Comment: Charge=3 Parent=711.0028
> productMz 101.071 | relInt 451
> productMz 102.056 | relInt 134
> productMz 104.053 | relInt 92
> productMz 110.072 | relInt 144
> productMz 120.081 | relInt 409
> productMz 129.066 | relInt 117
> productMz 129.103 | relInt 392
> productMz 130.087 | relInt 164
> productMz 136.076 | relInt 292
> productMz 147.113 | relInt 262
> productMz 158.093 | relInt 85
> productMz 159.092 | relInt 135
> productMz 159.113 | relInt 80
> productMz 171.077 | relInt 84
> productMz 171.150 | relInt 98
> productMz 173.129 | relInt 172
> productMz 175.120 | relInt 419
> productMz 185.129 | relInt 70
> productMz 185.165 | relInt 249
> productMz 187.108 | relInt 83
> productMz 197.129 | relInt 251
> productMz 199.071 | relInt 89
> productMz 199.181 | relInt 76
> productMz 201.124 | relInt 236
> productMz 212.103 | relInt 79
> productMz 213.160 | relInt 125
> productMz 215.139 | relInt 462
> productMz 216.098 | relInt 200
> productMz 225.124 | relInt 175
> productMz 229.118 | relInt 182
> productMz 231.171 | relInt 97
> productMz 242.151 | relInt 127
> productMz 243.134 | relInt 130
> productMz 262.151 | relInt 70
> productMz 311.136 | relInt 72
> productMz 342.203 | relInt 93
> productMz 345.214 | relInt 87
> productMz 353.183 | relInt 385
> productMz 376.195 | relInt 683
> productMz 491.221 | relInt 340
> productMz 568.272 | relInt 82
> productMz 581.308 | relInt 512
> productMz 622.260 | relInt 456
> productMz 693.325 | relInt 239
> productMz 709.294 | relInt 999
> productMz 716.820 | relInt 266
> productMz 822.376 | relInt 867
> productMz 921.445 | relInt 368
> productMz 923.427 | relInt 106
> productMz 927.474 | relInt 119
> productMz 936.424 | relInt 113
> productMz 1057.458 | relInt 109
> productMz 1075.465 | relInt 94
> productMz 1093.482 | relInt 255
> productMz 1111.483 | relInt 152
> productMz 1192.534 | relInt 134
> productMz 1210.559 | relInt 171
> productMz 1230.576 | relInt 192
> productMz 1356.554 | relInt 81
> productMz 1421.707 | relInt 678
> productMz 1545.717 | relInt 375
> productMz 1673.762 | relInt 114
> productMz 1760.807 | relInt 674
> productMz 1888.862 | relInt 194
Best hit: ELQSQISDTSVVLSMDNSR + a sodium ion in place of a proton (+21.982 Da) (site open) (0.90)
Neutral mass: 2129.987 Da
Fragment annotation: 101.071 is imm. Q | 102.056 is a1 | 104.053 is imm. M | 158.093 is y1-NH3 | 159.113 is int(SV-CO) | 173.129 is int(IS-CO) | 175.120 is y1 | 185.165 is int(VL-CO) | 187.108 is int(SV) | 201.124 is int(IS) | 213.160 is int(VL) | 215.139 is a2 | 216.098 is int(QS) | 225.124 is b2-H2O | 242.151 is int(LQ) | 243.134 is b2 | 262.151 is y2 | 353.183 is b3-H2O | 376.195 is y3 | 491.221 is y4 | 568.272 is b5-H2O | 622.260 is y5 | 709.294 is y6 | 716.820 is y13++ | 822.376 is y7 | 921.445 is y8 | 936.424 is y17-NH3++ | 1093.482 is b10-H2O | 1111.483 is b10 | 1192.534 is b11-H2O | 1210.559 is b11 | 1545.717 is y14 | 1673.762 is y15 | 1760.807 is y16 | 1888.862 is y17

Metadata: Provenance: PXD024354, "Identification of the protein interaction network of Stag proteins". Sample organism: Homo sapiens. The sample: strain: HCT116 RAD21-mAID-mClover OsTIR1; material: chromatin-bound protein immunoprecipitate. Digestion enzyme: trypsin. Tandem mass spectra were obtained on Q Exactive. Processing: isotope clusters collapsed and converted to charge 1; other peaks left as measured.